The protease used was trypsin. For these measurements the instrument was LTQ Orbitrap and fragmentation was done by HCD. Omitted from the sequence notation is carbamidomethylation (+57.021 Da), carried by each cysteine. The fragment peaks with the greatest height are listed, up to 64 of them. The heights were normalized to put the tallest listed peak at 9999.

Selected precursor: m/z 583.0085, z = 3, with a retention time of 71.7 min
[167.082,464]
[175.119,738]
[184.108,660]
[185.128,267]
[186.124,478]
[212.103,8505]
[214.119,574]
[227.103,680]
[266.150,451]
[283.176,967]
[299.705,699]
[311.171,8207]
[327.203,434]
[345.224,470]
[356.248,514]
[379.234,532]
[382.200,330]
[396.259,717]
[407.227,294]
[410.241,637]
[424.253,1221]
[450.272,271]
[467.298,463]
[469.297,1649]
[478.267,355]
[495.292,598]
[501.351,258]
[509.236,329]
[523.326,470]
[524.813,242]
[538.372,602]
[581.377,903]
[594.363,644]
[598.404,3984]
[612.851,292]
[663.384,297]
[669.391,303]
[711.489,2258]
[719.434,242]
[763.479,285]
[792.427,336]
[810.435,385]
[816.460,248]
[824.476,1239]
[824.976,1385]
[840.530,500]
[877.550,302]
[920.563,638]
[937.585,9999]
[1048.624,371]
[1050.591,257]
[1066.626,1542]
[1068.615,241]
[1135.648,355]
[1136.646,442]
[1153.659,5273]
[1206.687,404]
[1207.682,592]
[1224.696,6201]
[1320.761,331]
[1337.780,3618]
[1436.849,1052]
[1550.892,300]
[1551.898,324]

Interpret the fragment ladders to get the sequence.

Neutral mass 1746.004 Da (precursor m/z 583.0085, 3+).

From a start of water plus a proton (19.018), the y ions read from the C-terminal end:
y1 175.119: +156.101 = R
y3 345.224: +170.105 = a mass that would fit A + V, or G + L/I
y4 501.351: +156.127 = K(+28.03)
y5 598.404: +97.053 = P
y6 711.489: +113.085 = L/I
y7 840.530: +129.041 = E
y8 937.585: +97.055 = P
y9 1066.626: +129.041 = E
y10 1153.659: +87.033 = S
y11 1224.696: +71.037 = A
y12 1337.780: +113.084 = L/I
y13 1436.849: +99.069 = V
y14 1550.892: +114.043 = N
MH+ minus the last y ion: 196.12 = a mass that would fit P + V

b series | from N-terminus | start H+ (1.007):
b? 311.171: +310.164 = an unassigned stretch
b? 410.241: +99.070 = V
b? 523.326: +113.085 = L/I
b? 594.363: +71.037 = A
b? 810.435: +216.072 = a mass that would fit D + T, or E + S

These singly charged ions give only part of the sequence: <196.12>NVLASEPELPK[+28.0313]<170.105>R. Each L may be isoleucine.

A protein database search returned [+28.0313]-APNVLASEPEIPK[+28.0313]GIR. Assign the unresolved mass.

[+28.0313]-AP accounts for the 196.12 gap (calc. 196.121).
GI accounts for the 170.105 gap (calc. 170.106).
Its calculated mass is 1746.004 Da, and the precursor gives 1746.004.

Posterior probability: 90%
Assigned peaks: y1 at 175.12 | y3 at 345.22 | y4 at 501.35 | y5 at 598.40 | y5 2+ at 299.71 | y6 at 711.49 | y6 2+ at 356.25 | y7 at 840.53 | y8 at 937.59 | y8 2+ at 469.30 | y9 at 1066.63 | y10 at 1153.66 | y11 at 1224.70 | y11 2+ at 612.85 | y12 at 1337.78 | y12 2+ at 669.39 | y13 at 1436.85 | y14 at 1550.89 | y15 2+ at 824.48 | b3 at 311.17 | b4 at 410.24 | b5 at 523.33 | b6 at 594.36 | b8 at 810.44 | y5-NH3 at 581.38 | y8-NH3 at 920.56 | y9-H2O at 1048.62 | y9-H2O 2+ at 524.81 | y10-H2O at 1135.65 | y11-H2O at 1206.69 | y12-NH3 at 1320.76 | b7-H2O at 663.38 | b8-H2O at 792.43 | a3 at 283.18 | int PN-CO at 184.11 | int LA at 185.13 | int NV-CO at 186.12 | int PN at 212.10 | int NV at 214.12 | int EP at 227.10 | int NVL at 327.20 | int PNVL at 424.25 | int PNVLA at 495.29 | y15 2+ isotope at 824.98 | y10-H2O isotope at 1136.65 | y11-H2O isotope at 1207.68 | y14 isotope at 1551.90